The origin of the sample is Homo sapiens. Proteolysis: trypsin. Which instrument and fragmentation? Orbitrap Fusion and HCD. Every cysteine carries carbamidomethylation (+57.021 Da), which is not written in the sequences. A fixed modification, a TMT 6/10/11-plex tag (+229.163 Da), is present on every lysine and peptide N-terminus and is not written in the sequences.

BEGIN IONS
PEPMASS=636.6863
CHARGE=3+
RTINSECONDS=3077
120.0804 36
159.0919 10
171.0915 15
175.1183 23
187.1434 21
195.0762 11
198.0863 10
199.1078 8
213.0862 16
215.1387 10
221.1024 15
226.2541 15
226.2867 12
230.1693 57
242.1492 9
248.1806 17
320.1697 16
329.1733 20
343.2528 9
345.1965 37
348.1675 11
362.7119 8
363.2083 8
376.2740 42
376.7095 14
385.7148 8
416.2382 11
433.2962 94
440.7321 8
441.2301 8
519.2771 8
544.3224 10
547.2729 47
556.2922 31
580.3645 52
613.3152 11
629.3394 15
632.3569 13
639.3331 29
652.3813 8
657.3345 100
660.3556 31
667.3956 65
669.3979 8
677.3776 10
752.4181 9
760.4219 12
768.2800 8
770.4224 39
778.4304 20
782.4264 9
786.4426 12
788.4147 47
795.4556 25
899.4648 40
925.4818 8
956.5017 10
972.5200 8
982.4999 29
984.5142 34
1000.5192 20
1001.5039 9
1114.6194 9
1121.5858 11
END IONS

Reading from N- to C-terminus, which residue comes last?
The residue is lysine (K).

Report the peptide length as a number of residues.
Peptide length = 13 residues.

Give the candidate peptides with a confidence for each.
DPNTIETLQSFGK, very high, 99%

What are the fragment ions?
y(1) at 376.2740, y(2) at 433.2962, y(3) at 580.3645, y(4) at 667.3956, y(5) at 795.4556, y(12)(2+) at 782.4264, b(1) at 345.1965, b(3) at 556.2922, b(4) at 657.3345, b(5) at 770.4224, b(6) at 899.4648, b(7) at 1000.5192, y(5)-17 at 778.4304, b(4)-18 at 639.3331, b(5)-18 at 752.4181, b(7)-18 at 982.4999, a(4) at 629.3394, a(7) at 972.5200, internal TI-28 at 187.1434, internal TI at 215.1387, internal LQ at 242.1492, immonium F at 120.0804, cleaved tag at 230.1693

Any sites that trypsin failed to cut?
It has none.

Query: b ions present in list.
b1, b3, b4, b5, b6 and b7.